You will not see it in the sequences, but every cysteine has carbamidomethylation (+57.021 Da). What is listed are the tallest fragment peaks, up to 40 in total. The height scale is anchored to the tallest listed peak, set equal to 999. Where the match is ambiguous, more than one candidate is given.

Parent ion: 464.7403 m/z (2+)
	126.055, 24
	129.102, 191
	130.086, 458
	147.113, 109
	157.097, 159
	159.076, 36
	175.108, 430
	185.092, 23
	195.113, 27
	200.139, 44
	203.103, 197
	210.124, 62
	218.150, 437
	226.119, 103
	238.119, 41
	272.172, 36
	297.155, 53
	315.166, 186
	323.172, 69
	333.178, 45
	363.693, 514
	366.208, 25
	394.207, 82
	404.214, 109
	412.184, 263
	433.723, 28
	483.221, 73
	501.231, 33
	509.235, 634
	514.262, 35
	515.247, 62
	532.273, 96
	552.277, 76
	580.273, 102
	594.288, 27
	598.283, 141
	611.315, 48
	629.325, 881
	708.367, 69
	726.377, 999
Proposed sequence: TTPPQADAK (confidence 99%)
Chemical formula: C39H65N11O15; Calculated mass: 927.4662 Da; Precursor error: -0.1 ppm; Explained intensity: 90%; Backbone bonds with an ion: 7 of 8; Protein match: Acyl-CoA dehydrogenase family member 11 (Acad11, Q80XL6); Location: 360-368; Precursor neutral mass: 927.466 Da
Annotation:
  726.377 y7
  629.325 y6
  509.235 int(PPQAD)
  363.693 y7^2
  130.086 y1-17
  218.150 y2
  175.108 a2
  412.184 int(PQAD)
  203.103 b2
  129.102 y1-18
  315.166 y6^2
  147.113 y1
  404.214 y4
  226.119 int(PQ)
  580.273 int(PPQADA)
  532.273 y5
  394.207 int(PPQA)
  483.221 int(PQADA)
  323.172 int(PPQ)
  708.367 y7-18
  515.247 y5-17
  297.155 int(PQA)
  611.315 y6-18
  333.178 y3
  200.139 y2-18
  514.262 y5-18
  195.113 int(PP)
  185.092 b2-18

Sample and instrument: Biological source: Mus musculus. FASP digestion with trypsin, immunoaffinity enrichment of carbamyl-lysine peptides with a pan-anti-carbamyl lysine antibody, desalting; nanoLC C18 reversed-phase on an Orbitrap Fusion Lumos, data-dependent acquisition with HCD fragmentation. The sample: material: liver; extract: carbamyl-lysine peptide immunoenrichment. The digesting enzyme was trypsin. Instrument: Orbitrap Fusion Lumos; fragmentation: HCD.